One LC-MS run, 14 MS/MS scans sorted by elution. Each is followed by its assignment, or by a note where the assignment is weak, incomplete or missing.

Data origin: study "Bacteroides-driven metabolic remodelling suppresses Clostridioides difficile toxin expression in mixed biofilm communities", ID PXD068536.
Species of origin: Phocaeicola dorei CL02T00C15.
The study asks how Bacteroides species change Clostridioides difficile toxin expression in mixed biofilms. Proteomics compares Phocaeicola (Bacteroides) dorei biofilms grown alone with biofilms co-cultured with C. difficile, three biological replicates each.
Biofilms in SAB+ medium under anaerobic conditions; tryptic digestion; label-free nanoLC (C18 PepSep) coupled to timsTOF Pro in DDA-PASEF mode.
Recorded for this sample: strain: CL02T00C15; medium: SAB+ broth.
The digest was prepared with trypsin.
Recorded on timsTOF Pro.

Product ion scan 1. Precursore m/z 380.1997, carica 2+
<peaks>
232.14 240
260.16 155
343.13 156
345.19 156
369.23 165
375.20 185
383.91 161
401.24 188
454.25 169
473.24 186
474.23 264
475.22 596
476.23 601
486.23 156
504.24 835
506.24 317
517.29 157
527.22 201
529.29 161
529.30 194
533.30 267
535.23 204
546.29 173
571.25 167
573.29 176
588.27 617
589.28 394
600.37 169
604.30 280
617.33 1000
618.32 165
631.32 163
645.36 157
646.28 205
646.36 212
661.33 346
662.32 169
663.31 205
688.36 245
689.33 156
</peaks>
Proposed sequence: unknown

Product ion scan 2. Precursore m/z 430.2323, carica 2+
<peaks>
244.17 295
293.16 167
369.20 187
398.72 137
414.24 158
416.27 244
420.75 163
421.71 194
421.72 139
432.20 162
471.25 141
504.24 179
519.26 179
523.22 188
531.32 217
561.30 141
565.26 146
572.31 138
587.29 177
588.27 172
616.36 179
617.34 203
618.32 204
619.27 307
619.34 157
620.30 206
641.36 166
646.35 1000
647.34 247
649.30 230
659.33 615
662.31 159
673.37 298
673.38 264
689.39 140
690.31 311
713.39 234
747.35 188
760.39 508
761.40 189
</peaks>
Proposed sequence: VSEQLAGR
P(correct): 55%
Fragment matches: 760.39: y7, 673.37: y6, 416.27: y4, 421.72: prec-NH3^2

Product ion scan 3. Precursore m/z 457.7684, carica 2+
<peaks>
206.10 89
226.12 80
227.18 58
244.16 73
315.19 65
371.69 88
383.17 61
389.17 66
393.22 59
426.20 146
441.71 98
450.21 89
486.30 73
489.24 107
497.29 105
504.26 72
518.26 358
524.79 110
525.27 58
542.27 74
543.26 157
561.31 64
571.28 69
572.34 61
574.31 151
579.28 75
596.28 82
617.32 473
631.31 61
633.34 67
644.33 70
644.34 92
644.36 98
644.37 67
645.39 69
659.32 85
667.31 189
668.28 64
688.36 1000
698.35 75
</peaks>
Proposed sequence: none found

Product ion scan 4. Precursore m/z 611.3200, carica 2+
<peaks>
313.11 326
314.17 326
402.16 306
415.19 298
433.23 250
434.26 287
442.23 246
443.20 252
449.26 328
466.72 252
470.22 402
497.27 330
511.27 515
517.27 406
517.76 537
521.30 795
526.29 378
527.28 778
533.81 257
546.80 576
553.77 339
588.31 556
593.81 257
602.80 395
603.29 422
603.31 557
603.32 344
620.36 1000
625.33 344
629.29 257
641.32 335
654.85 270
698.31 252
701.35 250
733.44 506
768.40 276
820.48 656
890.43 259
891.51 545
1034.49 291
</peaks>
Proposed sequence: no confident match

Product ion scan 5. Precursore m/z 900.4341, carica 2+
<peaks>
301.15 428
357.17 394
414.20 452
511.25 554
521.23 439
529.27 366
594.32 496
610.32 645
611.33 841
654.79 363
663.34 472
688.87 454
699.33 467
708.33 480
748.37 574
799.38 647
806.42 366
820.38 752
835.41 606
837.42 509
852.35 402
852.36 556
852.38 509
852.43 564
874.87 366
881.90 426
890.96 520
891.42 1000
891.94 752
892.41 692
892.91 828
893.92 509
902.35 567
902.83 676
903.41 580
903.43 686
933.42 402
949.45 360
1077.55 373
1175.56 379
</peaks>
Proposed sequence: AKDNYFLGATTNEEAR
P(correct): 60%
Fragment matches: 891.42: y8, 820.38: y7, 892.41: b8-NH3, 835.41: b7-NH3, 852.43: b7

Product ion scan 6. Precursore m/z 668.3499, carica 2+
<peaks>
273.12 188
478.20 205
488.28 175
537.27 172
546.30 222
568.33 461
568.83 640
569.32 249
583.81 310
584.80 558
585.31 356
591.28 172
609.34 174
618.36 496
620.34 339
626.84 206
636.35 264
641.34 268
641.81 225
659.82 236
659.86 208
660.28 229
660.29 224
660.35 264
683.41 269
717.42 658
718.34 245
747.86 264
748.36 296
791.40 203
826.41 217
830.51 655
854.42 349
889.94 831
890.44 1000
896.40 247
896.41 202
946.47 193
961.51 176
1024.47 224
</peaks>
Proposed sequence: unknown

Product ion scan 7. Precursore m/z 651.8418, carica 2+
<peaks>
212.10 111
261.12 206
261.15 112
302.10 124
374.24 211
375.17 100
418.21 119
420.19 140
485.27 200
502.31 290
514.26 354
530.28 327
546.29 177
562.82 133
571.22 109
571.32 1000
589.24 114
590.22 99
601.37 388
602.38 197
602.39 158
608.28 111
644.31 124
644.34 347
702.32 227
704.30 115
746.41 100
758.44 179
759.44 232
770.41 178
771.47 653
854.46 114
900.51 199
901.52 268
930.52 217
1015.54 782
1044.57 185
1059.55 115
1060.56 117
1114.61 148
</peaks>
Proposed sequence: GMVDEGLVQINK
P(correct): 99%
Molecular formula: C55H95N15O19S
Calculated monoisotopic mass: 1301.6649 Da
Fragment matches: 1015.54: y9, 771.47: y7, 601.37: y5, 502.31: y4, 702.32: b7, 374.24: y3, 485.27: y4-NH3, 900.51: y8, 1114.61: y10, 302.10: int(DEG), 261.15: y2, 571.22: b6-H2O

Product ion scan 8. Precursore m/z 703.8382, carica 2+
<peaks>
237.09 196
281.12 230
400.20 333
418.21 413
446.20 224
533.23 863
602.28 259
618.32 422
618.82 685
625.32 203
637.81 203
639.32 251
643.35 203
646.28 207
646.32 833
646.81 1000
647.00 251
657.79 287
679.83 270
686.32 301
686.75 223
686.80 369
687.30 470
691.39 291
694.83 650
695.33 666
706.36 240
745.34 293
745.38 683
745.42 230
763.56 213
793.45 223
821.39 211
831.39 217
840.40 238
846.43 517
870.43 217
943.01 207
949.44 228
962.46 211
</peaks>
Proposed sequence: no peptide assigned

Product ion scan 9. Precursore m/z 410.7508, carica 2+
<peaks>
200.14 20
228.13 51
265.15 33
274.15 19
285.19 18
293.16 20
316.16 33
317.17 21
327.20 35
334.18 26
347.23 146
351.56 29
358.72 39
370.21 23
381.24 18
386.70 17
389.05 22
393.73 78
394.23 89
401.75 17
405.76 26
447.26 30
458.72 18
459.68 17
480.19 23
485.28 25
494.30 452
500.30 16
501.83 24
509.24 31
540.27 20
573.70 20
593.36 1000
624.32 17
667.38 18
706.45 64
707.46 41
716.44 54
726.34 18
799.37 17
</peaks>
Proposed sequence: none found

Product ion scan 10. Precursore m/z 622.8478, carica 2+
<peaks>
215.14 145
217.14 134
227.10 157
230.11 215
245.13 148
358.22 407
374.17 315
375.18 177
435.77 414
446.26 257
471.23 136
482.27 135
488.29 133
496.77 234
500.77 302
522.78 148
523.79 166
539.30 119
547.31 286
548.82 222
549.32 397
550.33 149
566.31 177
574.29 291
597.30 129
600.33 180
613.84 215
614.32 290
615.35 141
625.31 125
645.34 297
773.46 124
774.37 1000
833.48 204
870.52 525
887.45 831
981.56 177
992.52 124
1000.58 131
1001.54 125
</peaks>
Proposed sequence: unidentified

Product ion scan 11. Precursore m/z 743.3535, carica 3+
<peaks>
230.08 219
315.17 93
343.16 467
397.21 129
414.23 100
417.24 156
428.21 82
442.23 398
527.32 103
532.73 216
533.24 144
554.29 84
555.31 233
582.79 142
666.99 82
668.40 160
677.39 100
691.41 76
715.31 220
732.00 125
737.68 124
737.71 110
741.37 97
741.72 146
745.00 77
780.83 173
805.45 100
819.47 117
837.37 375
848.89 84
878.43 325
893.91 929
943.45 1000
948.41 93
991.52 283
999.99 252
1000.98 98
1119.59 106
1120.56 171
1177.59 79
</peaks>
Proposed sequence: unassigned

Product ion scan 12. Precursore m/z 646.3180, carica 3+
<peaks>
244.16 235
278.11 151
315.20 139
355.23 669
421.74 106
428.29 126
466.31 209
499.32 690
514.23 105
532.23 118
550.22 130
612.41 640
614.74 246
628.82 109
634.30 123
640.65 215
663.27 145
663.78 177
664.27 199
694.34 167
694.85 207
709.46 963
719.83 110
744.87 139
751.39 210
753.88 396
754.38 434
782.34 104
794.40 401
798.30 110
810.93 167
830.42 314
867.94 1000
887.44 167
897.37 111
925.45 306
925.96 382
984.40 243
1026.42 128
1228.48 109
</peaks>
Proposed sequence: no reliable match

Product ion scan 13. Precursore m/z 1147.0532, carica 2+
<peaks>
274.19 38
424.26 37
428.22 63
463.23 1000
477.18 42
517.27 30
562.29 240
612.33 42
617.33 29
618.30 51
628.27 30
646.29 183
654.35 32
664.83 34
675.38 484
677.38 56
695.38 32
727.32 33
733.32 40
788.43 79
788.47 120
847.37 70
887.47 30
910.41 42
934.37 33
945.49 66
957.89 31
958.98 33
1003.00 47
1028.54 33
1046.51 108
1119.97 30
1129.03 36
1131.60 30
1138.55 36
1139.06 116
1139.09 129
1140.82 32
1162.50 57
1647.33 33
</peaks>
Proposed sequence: AMSDAGLSNSDIDEVILVGGSSR
P(correct): 90%
Molecular formula: C93H157N27O38S
Calculated monoisotopic mass: 2292.0904 Da
Fragment matches: 463.23: y5, 675.38: y7, 562.29: y6, 646.29: b7, 788.47: y8, 847.37: b9, 1162.50: b12, 733.32: b8, 1138.55: prec-NH3^2, 628.27: b7-H2O, 1131.60: y11

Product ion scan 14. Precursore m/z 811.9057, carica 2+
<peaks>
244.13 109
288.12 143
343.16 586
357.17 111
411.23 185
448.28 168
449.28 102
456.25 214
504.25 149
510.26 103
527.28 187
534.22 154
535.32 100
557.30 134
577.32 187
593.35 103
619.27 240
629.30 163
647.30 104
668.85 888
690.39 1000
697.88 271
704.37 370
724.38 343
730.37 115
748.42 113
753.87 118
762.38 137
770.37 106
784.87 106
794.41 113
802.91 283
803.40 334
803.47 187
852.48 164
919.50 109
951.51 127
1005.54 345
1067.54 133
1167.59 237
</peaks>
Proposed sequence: unassigned